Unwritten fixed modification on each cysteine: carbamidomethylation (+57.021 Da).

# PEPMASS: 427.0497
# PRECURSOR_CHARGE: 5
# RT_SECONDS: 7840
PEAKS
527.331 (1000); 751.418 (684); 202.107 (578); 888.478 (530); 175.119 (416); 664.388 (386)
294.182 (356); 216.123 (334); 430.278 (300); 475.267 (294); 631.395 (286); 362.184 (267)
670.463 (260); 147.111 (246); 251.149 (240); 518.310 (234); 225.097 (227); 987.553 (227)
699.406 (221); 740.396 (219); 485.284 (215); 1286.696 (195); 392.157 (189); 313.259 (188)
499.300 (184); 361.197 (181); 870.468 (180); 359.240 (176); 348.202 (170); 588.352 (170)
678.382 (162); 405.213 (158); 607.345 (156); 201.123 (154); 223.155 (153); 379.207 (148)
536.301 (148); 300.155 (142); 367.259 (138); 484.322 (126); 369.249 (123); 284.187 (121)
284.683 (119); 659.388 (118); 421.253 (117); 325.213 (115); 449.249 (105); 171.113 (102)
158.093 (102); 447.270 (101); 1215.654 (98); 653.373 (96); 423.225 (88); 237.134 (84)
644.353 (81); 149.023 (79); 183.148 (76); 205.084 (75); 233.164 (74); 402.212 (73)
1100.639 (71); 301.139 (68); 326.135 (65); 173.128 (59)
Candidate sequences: {"TPLHIGLIADLVHSHPAALR": "99%"}
Calculated monoisotopic mass: 2130.2062 Da
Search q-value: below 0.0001
Protein: N-acetylglucosamine-6-phosphate deacetylase (G4LVB5)
Position in protein: 258-277
Species: Schistosoma mansoni
Neutral mass: 2130.212 Da
Residues whose order the peaks leave open: T1-L3, I5-I8, A18-L19
Ion assignments: 158.09 is y1-NH3, 171.11 is a2, 175.12 is y1, 216.12 is b4-H2O^2, 225.10 is internal HS, 237.13 is internal VH, 251.15 is y7^3, 294.18 is b3-H2O, 300.16 is internal IAD, 348.20 is internal PLH, 359.24 is y3, 421.25 is a4, 430.28 is y4, 449.25 is b4, 518.31 is internal PLHIG, 527.33 is y5, 607.35 is y17^3, 631.40 is internal PLHIGL, 664.39 is y6, 751.42 is y7, 870.47 is y8-H2O, 888.48 is y8, 987.55 is y9, 1100.64 is y10, 1215.65 is y11, 1286.70 is y12

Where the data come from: The material is from Schistosoma mansoni. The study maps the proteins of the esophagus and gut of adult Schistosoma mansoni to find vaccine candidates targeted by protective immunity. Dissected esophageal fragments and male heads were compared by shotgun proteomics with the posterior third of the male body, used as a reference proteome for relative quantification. Sample details: material: male head; time: adult, 45 days after mouse infection; sex: male. The protease here was trypsin.